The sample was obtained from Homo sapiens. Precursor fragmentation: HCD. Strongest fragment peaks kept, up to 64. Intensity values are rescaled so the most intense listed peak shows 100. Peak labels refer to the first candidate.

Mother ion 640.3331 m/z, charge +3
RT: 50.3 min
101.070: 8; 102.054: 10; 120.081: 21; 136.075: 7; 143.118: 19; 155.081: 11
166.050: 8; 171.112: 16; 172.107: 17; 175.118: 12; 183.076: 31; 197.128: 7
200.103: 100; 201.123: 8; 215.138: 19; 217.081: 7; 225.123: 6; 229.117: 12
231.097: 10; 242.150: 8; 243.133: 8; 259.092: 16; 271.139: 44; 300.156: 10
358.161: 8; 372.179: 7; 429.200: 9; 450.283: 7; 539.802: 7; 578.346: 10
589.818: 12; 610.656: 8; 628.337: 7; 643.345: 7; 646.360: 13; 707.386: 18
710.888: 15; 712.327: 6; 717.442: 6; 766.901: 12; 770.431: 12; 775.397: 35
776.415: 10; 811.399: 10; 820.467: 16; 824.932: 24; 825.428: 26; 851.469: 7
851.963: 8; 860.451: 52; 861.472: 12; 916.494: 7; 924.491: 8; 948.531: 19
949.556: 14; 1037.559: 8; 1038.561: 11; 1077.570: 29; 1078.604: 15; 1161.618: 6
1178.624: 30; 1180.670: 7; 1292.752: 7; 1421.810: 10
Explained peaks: y1 +R (175.118); y3 +FK (450.283); y4 +Q (578.346); y5 +E (707.386); y6 +L (820.467); y7 +Q (948.531); y8 +E (1077.570); y9 +T (1178.624); y9²⁺ (589.818); y10²⁺ +L (646.360); y11²⁺ +E (710.888); y12²⁺ +E (775.397); y13²⁺ +V (824.932); y14²⁺ +A (860.451); y15²⁺ +Q (924.491); b2 +AQ (200.103); b3 +A (271.139); b2-NH3 (183.076); a2 (172.107); int(AV-CO) (143.118); int(AV) (171.112); int(LT-H2O) (197.128); int(VE-CO) (201.123); int(LT) (215.138); int(EL-H2O) (225.123); int(VE) (229.117); int(TE) (231.097); int(QL) (242.150); int(EL) (243.133); int(EE) (259.092); int(AVE) (300.156); int(VEE) (358.161); int(EEL) (372.179); int(AVEE) (429.200); imm Q (101.070); imm E (102.054); imm F (120.081); y13²⁺ M+1 (825.428)
Proposed peptide: AQAVEELTEQLEQFKR (0.99)
Calculated monoisotopic mass: 1917.9796 Da; Matched intensity: 76%; From protein: Myosin-11 (MYH11, P35749); Order taken from the database: F14-K15